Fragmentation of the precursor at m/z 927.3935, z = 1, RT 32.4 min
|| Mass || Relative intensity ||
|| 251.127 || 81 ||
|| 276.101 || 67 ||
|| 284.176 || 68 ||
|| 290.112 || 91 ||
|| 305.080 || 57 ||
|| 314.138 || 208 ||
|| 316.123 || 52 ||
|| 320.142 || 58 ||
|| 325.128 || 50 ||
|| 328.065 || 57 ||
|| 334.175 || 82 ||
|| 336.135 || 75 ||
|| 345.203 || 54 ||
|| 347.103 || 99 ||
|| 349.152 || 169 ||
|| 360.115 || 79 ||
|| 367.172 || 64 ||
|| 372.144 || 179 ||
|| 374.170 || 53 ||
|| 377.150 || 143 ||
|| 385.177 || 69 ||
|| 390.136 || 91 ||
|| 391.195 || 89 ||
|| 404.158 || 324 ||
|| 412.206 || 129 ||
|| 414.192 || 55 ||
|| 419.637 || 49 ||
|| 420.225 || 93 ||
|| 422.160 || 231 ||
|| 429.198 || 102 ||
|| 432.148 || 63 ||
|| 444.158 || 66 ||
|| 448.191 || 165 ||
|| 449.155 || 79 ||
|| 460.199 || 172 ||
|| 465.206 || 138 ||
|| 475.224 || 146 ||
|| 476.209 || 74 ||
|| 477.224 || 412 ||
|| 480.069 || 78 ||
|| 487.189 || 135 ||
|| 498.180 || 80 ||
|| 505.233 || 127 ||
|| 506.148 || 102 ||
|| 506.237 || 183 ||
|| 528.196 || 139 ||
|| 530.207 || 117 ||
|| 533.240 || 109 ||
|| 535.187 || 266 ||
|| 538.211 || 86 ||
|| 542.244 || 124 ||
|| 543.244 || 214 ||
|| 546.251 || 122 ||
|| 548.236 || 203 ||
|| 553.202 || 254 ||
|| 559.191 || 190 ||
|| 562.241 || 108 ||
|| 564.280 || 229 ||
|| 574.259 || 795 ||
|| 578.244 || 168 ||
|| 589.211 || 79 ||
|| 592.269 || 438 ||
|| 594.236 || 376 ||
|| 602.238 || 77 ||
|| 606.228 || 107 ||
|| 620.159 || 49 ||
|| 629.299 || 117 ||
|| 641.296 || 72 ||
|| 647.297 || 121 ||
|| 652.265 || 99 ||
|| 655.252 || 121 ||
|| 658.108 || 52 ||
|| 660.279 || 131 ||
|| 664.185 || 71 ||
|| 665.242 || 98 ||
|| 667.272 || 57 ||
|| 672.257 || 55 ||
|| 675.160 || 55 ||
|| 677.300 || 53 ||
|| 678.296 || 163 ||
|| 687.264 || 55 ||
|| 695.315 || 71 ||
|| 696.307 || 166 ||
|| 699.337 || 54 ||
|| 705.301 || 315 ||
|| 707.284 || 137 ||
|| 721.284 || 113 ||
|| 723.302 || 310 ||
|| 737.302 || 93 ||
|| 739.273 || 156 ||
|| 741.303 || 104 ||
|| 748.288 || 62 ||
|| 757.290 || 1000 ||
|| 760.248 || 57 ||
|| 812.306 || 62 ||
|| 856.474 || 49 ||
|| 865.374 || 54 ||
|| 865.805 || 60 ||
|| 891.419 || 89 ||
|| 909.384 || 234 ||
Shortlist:
* AVYGGGSMW 0.99
Calculated monoisotopic mass: 926.3956 Da
Explained intensity: 32%
Bond coverage: 6 of 8
From protein: ATP-dependent RNA helicase DDX42 (DDX42, Q86XP3)
Location: 359-367
Observed mass: 926.386 Da
Residues whose order the peaks leave open: A1-V2
Peaks accounted for:
y2: 336.135
y6: 594.236
y7: 757.290
b3: 334.175
b4: 391.195
b6: 505.233
b7: 592.269
b8: 723.302
y7-H2O: 739.273
b7-H2O: 574.259
b8-H2O: 705.301
a7: 564.280
a8: 695.315
precursor-H2O: 909.384
GSM internal: 276.101

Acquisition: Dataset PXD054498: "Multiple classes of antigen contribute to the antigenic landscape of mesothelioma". Sample organism: Homo sapiens. Sample details: material: pleural effusion cells; clinical group: epithelioid malignant pleural mesothelioma; extract: HLA class I peptides (W6/32 immunoprecipitation). The spectra come from peptides that were not subjected to protease digestion. MS instrument: Bruker Daltonics timsTOF series.